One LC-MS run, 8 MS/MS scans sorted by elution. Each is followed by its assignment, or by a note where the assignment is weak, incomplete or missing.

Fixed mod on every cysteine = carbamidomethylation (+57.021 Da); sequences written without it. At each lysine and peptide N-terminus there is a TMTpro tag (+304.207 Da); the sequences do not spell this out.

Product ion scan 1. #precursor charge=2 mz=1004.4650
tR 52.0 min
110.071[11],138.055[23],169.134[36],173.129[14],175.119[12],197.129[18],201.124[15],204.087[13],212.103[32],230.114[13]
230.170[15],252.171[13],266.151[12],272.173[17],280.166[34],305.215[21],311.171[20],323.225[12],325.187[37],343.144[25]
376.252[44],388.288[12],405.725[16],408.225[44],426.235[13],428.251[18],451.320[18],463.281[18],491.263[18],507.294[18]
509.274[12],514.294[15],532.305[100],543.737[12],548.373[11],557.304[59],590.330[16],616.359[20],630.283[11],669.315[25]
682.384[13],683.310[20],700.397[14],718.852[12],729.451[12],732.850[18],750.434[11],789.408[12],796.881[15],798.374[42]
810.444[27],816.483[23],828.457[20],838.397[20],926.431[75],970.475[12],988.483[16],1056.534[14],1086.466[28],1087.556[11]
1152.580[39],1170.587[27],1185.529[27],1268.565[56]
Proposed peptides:
  ASS(ph)PAQCVT(ph)PVQTVV: 98%
Precursor error: +2.2 ppm | Share of listed intensity explained: 38% | Organism: Homo sapiens
Labelled peaks:
110.071[11] = none,138.055[23] = none,169.134[36] = none,173.129[14] = none,175.119[12] = none,197.129[18] = none,201.124[15] = none,204.087[13] = none,212.103[32] = none,230.114[13] = none
230.170[15] = none,252.171[13] = none,266.151[12] = none,272.173[17] = none,280.166[34] = none,305.215[21] = cleaved tag,311.171[20] = none,323.225[12] = none,325.187[37] = internal PVQ,343.144[25] = none
376.252[44] = b1,388.288[12] = none,405.725[16] = none,408.225[44] = none,426.235[13] = internal PVQT,428.251[18] = y4-H2O,451.320[18] = none,463.281[18] = b2,491.263[18] = none,507.294[18] = none
509.274[12] = none,514.294[15] = none,532.305[100] = b3-H3PO4,543.737[12] = none,548.373[11] = none,557.304[59] = none,590.330[16] = none,616.359[20] = none,630.283[11] = b3,669.315[25] = none
682.384[13] = none,683.310[20] = none,700.397[14] = b5-H3PO4,718.852[12] = none,729.451[12] = none,732.850[18] = none,750.434[11] = none,789.408[12] = none,796.881[15] = none,798.374[42] = b5
810.444[27] = none,816.483[23] = none,828.457[20] = b6-H3PO4,838.397[20] = none,926.431[75] = b6,970.475[12] = none,988.483[16] = b7-H3PO4,1056.534[14] = none,1086.466[28] = b7,1087.556[11] = b8-H3PO4
1152.580[39] = none,1170.587[27] = none,1185.529[27] = b8,1268.565[56] = b9-H3PO4

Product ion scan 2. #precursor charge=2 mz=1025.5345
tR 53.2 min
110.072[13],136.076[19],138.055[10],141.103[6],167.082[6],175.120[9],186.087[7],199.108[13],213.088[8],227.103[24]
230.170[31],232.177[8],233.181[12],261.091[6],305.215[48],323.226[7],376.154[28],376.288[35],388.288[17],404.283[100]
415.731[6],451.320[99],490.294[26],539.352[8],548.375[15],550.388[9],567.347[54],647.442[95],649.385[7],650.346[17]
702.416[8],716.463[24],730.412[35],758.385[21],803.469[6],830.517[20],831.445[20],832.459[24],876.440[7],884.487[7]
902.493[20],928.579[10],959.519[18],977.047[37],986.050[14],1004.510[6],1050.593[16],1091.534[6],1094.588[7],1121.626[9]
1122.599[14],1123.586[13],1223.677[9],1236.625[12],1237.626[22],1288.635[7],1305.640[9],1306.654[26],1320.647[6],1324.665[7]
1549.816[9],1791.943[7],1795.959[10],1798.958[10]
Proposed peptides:
  VYYTAGYNS(ph)PVK: 99%
Precursor error: +3.7 ppm | Share of listed intensity explained: 52% | Organism: Homo sapiens
Labelled peaks:
110.072[13] = none,136.076[19] = Y immonium,138.055[10] = none,141.103[6] = none,167.082[6] = none,175.120[9] = none,186.087[7] = none,199.108[13] = none,213.088[8] = none,227.103[24] = none
230.170[31] = none,232.177[8] = none,233.181[12] = none,261.091[6] = none,305.215[48] = cleaved tag,323.226[7] = none,376.154[28] = none,376.288[35] = a1,388.288[17] = none,404.283[100] = b1
415.731[6] = none,451.320[99] = y1,490.294[26] = none,539.352[8] = a2,548.375[15] = none,550.388[9] = y2,567.347[54] = b2,647.442[95] = y3,649.385[7] = none,650.346[17] = none
702.416[8] = a3,716.463[24] = y4-H3PO4,730.412[35] = b3,758.385[21] = none,803.469[6] = none,830.517[20] = none,831.445[20] = none,832.459[24] = none,876.440[7] = none,884.487[7] = b5-H2O
902.493[20] = b5,928.579[10] = none,959.519[18] = b6,977.047[37] = none,986.050[14] = none,1004.510[6] = none,1050.593[16] = y7-H3PO4,1091.534[6] = y6,1094.588[7] = none,1121.626[9] = y8-H3PO4
1122.599[14] = none,1123.586[13] = none,1223.677[9] = none,1236.625[12] = b8,1237.626[22] = none,1288.635[7] = none,1305.640[9] = b9-H3PO4,1306.654[26] = none,1320.647[6] = y9,1324.665[7] = none
1549.816[9] = none,1791.943[7] = none,1795.959[10] = none,1798.958[10] = none

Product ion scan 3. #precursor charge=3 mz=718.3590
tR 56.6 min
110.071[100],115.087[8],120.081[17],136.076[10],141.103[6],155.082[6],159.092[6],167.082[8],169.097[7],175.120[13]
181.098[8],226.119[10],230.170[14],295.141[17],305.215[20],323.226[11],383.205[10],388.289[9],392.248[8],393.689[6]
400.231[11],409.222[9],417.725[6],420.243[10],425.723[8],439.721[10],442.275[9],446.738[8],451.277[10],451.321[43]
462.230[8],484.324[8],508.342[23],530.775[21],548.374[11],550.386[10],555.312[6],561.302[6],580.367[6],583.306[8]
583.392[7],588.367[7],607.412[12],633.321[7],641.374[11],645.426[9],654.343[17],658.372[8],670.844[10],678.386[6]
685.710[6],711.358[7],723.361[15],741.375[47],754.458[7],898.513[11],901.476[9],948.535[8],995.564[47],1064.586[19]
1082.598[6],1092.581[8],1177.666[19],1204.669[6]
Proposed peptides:
  DYASHLS(ph)PGSIIQPQR: 90%
Precursor error: -4.0 ppm | Share of listed intensity explained: 54% | Organism: Homo sapiens
Labelled peaks:
110.071[100] = H immonium,115.087[8] = none,120.081[17] = none,136.076[10] = Y immonium,141.103[6] = none,155.082[6] = internal PG,159.092[6] = none,167.082[8] = none,169.097[7] = none,175.120[13] = y1
181.098[8] = none,226.119[10] = internal QP,230.170[14] = none,295.141[17] = none,305.215[20] = cleaved tag,323.226[11] = none,383.205[10] = y3-NH3,388.289[9] = none,392.248[8] = a1,393.689[6] = none
400.231[11] = y3,409.222[9] = internal ASHL,417.725[6] = none,420.243[10] = b1,425.723[8] = none,439.721[10] = b5++,442.275[9] = none,446.738[8] = none,451.277[10] = none,451.321[43] = none
462.230[8] = none,484.324[8] = none,508.342[23] = none,530.775[21] = b7-H3PO4++,548.374[11] = none,550.386[10] = none,555.312[6] = a2,561.302[6] = none,580.367[6] = none,583.306[8] = b2
583.392[7] = none,588.367[7] = none,607.412[12] = none,633.321[7] = none,641.374[11] = y5,645.426[9] = none,654.343[17] = b3,658.372[8] = none,670.844[10] = none,678.386[6] = none
685.710[6] = parent-H3PO4+++,711.358[7] = none,723.361[15] = b4-H2O,741.375[47] = b4,754.458[7] = y6,898.513[11] = y8,901.476[9] = none,948.535[8] = none,995.564[47] = y9,1064.586[19] = y10-H3PO4
1082.598[6] = none,1092.581[8] = none,1177.666[19] = y11-H3PO4,1204.669[6] = none

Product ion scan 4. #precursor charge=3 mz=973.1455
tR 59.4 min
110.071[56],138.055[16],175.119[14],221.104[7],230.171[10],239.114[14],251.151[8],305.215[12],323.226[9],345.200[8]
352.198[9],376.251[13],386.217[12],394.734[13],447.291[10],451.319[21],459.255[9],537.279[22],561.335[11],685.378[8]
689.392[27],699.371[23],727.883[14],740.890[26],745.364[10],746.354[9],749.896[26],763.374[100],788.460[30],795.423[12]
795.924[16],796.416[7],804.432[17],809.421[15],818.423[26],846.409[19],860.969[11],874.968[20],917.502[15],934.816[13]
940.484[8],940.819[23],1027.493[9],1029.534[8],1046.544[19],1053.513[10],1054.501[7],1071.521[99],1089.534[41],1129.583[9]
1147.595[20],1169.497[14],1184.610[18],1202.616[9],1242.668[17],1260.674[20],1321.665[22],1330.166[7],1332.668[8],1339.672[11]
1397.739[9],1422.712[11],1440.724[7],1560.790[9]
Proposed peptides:
  AANQVEETLHTHLPQT(ph)PETNFR: 99%
Precursor error: +1.9 ppm | Share of listed intensity explained: 72% | Organism: Homo sapiens
Labelled peaks:
110.071[56] = H immonium,138.055[16] = none,175.119[14] = y1,221.104[7] = internal HT-H2O,230.171[10] = none,239.114[14] = internal HT,251.151[8] = internal LH,305.215[12] = cleaved tag,323.226[9] = none,345.200[8] = none
352.198[9] = internal TLH,376.251[13] = b1,386.217[12] = none,394.734[13] = none,447.291[10] = b2,451.319[21] = none,459.255[9] = none,537.279[22] = y4,561.335[11] = b3,685.378[8] = none
689.392[27] = b4,699.371[23] = b10++,727.883[14] = none,740.890[26] = b11-H2O++,745.364[10] = y6-H2O,746.354[9] = y6-NH3,749.896[26] = b11++,763.374[100] = y6,788.460[30] = b5,795.423[12] = none
795.924[16] = none,796.416[7] = none,804.432[17] = none,809.421[15] = b12-H2O++,818.423[26] = b12++,846.409[19] = y7-H3PO4,860.969[11] = none,874.968[20] = b13++,917.502[15] = b6,934.816[13] = none
940.484[8] = parent-H3PO4+++,940.819[23] = parent-H3PO4+++ iso1,1027.493[9] = none,1029.534[8] = none,1046.544[19] = b7,1053.513[10] = none,1054.501[7] = none,1071.521[99] = y9-H3PO4,1089.534[41] = none,1129.583[9] = b8-H2O
1147.595[20] = b8,1169.497[14] = y9,1184.610[18] = y10-H3PO4,1202.616[9] = none,1242.668[17] = b9-H2O,1260.674[20] = b9,1321.665[22] = y11-H3PO4,1330.166[7] = none,1332.668[8] = none,1339.672[11] = none
1397.739[9] = b10,1422.712[11] = y12-H3PO4,1440.724[7] = none,1560.790[9] = none

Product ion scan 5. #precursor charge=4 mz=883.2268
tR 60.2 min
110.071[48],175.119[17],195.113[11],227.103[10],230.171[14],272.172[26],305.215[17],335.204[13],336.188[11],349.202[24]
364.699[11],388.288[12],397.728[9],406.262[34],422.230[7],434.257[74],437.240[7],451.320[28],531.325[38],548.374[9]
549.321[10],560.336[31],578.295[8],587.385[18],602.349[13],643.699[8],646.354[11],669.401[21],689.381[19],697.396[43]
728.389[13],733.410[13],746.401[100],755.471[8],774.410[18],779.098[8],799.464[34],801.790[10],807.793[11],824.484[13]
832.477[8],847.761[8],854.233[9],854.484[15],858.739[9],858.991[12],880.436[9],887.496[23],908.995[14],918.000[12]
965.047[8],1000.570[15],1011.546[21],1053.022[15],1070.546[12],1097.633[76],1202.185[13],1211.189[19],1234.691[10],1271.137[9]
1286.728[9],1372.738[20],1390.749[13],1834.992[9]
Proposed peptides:
  EPASGPPAPGKPPHISS(ph)HPLLQDLAATR: 55%
  EPASGPPAPGKPPHIS(ph)SHPLLQDLAATR: 40%
Organism: Homo sapiens
Labelled peaks for the leading candidate:
110.071[48] = H immonium,175.119[17] = y1,195.113[11] = internal PP,227.103[10] = none,230.171[14] = none,272.172[26] = none,305.215[17] = cleaved tag,335.204[13] = none,336.188[11] = none,349.202[24] = none
364.699[11] = none,388.288[12] = none,397.728[9] = none,406.262[34] = a1,422.230[7] = none,434.257[74] = b1,437.240[7] = none,451.320[28] = none,531.325[38] = y5,548.374[9] = none
549.321[10] = y10++,560.336[31] = none,578.295[8] = none,587.385[18] = internal PGK,602.349[13] = b3,643.699[8] = b14+++,646.354[11] = y6,669.401[21] = none,689.381[19] = b4,697.396[43] = none
728.389[13] = b5-H2O,733.410[13] = none,746.401[100] = b5,755.471[8] = internal PAPGK,774.410[18] = y7,779.098[8] = none,799.464[34] = b11++,801.790[10] = none,807.793[11] = none,824.484[13] = none
832.477[8] = none,847.761[8] = none,854.233[9] = none,854.484[15] = none,858.739[9] = parent-H3PO4++++,858.991[12] = parent-H3PO4++++ iso1,880.436[9] = none,887.496[23] = y8,908.995[14] = none,918.000[12] = y17-H3PO4++
965.047[8] = b14++,1000.570[15] = none,1011.546[21] = b8,1053.022[15] = none,1070.546[12] = none,1097.633[76] = y10,1202.185[13] = none,1211.189[19] = y20-H3PO4++,1234.691[10] = y11,1271.137[9] = none
1286.728[9] = none,1372.738[20] = none,1390.749[13] = y13-H3PO4,1834.992[9] = y17-H3PO4

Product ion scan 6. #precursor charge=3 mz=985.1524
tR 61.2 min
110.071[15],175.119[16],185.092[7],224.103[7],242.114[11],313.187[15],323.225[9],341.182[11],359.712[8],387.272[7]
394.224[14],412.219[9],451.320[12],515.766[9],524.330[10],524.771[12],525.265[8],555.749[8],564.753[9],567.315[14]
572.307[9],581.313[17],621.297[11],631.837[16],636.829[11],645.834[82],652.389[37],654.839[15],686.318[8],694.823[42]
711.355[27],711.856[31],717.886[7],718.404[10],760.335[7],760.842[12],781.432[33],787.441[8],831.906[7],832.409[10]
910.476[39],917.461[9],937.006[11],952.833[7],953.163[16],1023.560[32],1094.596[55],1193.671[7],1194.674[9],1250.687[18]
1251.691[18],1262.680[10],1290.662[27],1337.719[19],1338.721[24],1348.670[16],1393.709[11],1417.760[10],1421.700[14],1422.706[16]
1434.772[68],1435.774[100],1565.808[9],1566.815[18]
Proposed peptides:
  RQES(ph)SSSLEMPSGVALEEGAHVLR: 90%
Precursor error: +0.6 ppm | Share of listed intensity explained: 77% | Organism: Homo sapiens
Labelled peaks:
110.071[15] = H immonium,175.119[16] = y1,185.092[7] = internal PS,224.103[7] = internal PSG-H2O,242.114[11] = internal PSG,313.187[15] = none,323.225[9] = none,341.182[11] = internal PSGV,359.712[8] = b3++,387.272[7] = y3
394.224[14] = b4-H3PO4++,412.219[9] = internal PSGVA,451.320[12] = none,515.766[9] = none,524.330[10] = y4,524.771[12] = b7-H3PO4++,525.265[8] = none,555.749[8] = none,564.753[9] = b7-H2O++,567.315[14] = none
572.307[9] = none,581.313[17] = b8-H3PO4++,621.297[11] = b8-H2O++,631.837[16] = none,636.829[11] = none,645.834[82] = b9-H3PO4++,652.389[37] = y6,654.839[15] = none,686.318[8] = none,694.823[42] = b9++
711.355[27] = b10-H3PO4++,711.856[31] = b10-H3PO4++ iso1,717.886[7] = y14++,718.404[10] = none,760.335[7] = none,760.842[12] = none,781.432[33] = y7,787.441[8] = b4-H3PO4,831.906[7] = b13-H3PO4++,832.409[10] = b13-H3PO4++ iso1
910.476[39] = y8,917.461[9] = none,937.006[11] = none,952.833[7] = none,953.163[16] = none,1023.560[32] = y9,1094.596[55] = y10,1193.671[7] = y11,1194.674[9] = y11 iso1,1250.687[18] = y12
1251.691[18] = y12 iso1,1262.680[10] = none,1290.662[27] = b9-H3PO4,1337.719[19] = y13,1338.721[24] = y13 iso1,1348.670[16] = none,1393.709[11] = none,1417.760[10] = none,1421.700[14] = b10-H3PO4,1422.706[16] = b10-H3PO4 iso1
1434.772[68] = y14,1435.774[100] = y14 iso1,1565.808[9] = y15,1566.815[18] = none

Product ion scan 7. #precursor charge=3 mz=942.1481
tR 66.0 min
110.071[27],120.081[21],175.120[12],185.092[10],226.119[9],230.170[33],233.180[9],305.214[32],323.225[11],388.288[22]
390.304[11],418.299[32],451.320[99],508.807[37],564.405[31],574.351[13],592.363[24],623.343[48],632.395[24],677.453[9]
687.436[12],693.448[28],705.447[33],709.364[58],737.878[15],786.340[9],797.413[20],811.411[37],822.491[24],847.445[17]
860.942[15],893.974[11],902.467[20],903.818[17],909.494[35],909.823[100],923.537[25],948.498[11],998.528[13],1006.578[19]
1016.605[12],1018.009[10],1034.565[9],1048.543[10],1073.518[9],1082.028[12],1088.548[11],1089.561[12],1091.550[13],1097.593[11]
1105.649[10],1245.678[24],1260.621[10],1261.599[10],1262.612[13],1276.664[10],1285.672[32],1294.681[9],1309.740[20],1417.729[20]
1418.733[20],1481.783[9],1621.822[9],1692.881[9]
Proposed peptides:
  IVDRIDNDGDGFVT(ph)TEELK: 98%
Precursor error: +1.3 ppm | Share of listed intensity explained: 65% | Organism: Homo sapiens
Labelled peaks:
110.071[27] = none,120.081[21] = F immonium,175.120[12] = none,185.092[10] = none,226.119[9] = none,230.170[33] = none,233.180[9] = none,305.214[32] = cleaved tag,323.225[11] = none,388.288[22] = none
390.304[11] = a1,418.299[32] = b1,451.320[99] = y1,508.807[37] = b6++,564.405[31] = y2,574.351[13] = none,592.363[24] = none,623.343[48] = b8++,632.395[24] = b3,677.453[9] = none
687.436[12] = none,693.448[28] = y3,705.447[33] = none,709.364[58] = b10++,737.878[15] = b11++,786.340[9] = none,797.413[20] = none,811.411[37] = b12++,822.491[24] = y4,847.445[17] = none
860.942[15] = b13++,893.974[11] = none,902.467[20] = b14-H3PO4++,903.818[17] = none,909.494[35] = parent-H3PO4+++,909.823[100] = parent-H3PO4+++ iso1,923.537[25] = y5,948.498[11] = none,998.528[13] = none,1006.578[19] = y6-H3PO4
1016.605[12] = b6,1018.009[10] = none,1034.565[9] = none,1048.543[10] = none,1073.518[9] = none,1082.028[12] = b17-H3PO4++,1088.548[11] = none,1089.561[12] = none,1091.550[13] = none,1097.593[11] = none
1105.649[10] = y7-H3PO4,1245.678[24] = b8,1260.621[10] = none,1261.599[10] = none,1262.612[13] = none,1276.664[10] = none,1285.672[32] = b9-NH3,1294.681[9] = none,1309.740[20] = y9-H3PO4,1417.729[20] = b10
1418.733[20] = b10 iso1,1481.783[9] = y11-H3PO4,1621.822[9] = b12,1692.881[9] = none

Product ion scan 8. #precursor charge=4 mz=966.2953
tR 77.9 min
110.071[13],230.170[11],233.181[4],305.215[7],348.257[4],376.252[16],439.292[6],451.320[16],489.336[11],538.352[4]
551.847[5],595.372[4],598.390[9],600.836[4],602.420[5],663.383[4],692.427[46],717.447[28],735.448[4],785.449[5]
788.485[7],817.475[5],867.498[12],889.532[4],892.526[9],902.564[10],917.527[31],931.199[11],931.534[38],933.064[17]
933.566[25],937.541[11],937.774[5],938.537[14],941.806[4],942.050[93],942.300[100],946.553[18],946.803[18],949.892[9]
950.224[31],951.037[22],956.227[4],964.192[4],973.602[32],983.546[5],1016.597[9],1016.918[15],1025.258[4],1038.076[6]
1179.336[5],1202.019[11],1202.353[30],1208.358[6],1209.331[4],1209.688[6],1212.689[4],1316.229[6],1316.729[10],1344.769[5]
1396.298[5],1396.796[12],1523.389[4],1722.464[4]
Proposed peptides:
  AILDAEPGPRPALQPS(ph)PSIRLPLDAPLPGSK: 98%
Precursor error: +2.8 ppm | Share of listed intensity explained: 33% | Organism: Homo sapiens
Labelled peaks:
110.071[13] = none,230.170[11] = none,233.181[4] = none,305.215[7] = cleaved tag,348.257[4] = a1,376.252[16] = b1,439.292[6] = none,451.320[16] = y1,489.336[11] = b2,538.352[4] = y2
551.847[5] = none,595.372[4] = y3,598.390[9] = none,600.836[4] = none,602.420[5] = b3,663.383[4] = none,692.427[46] = y4,717.447[28] = b4,735.448[4] = none,785.449[5] = none
788.485[7] = b5,817.475[5] = none,867.498[12] = b14++,889.532[4] = a6,892.526[9] = none,902.564[10] = y6,917.527[31] = b6,931.199[11] = y23+++,931.534[38] = none,933.064[17] = y15++
933.566[25] = y15++ iso1,937.541[11] = none,937.774[5] = none,938.537[14] = none,941.806[4] = parent-H3PO4++++,942.050[93] = none,942.300[100] = none,946.553[18] = none,946.803[18] = none,949.892[9] = none
950.224[31] = none,951.037[22] = none,956.227[4] = none,964.192[4] = none,973.602[32] = y7,983.546[5] = none,1016.597[9] = none,1016.918[15] = none,1025.258[4] = none,1038.076[6] = none
1179.336[5] = none,1202.019[11] = none,1202.353[30] = none,1208.358[6] = none,1209.331[4] = none,1209.688[6] = none,1212.689[4] = none,1316.229[6] = none,1316.729[10] = none,1344.769[5] = none
1396.298[5] = none,1396.796[12] = none,1523.389[4] = none,1722.464[4] = none

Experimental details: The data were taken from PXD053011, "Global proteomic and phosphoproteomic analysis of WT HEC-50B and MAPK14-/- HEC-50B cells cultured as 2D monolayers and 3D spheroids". The biological material was derived from Homo sapiens. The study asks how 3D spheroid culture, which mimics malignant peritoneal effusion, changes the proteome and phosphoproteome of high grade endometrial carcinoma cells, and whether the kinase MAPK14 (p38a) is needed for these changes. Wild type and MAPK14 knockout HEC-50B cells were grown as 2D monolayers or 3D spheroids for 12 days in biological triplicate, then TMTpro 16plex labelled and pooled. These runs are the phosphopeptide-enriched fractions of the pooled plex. Recorded for this sample: strain: HEC-50B; material: cells; time: 12 days culture; extract: phosphopeptides (Fe-NTA enrichment); mixed conditions: wild type and MAPK14 knockout, 2D monolayer and 3D spheroid; fraction: 3. enzyme=trypsin. Which instrument and fragmentation? Orbitrap Exploris 480 and HCD.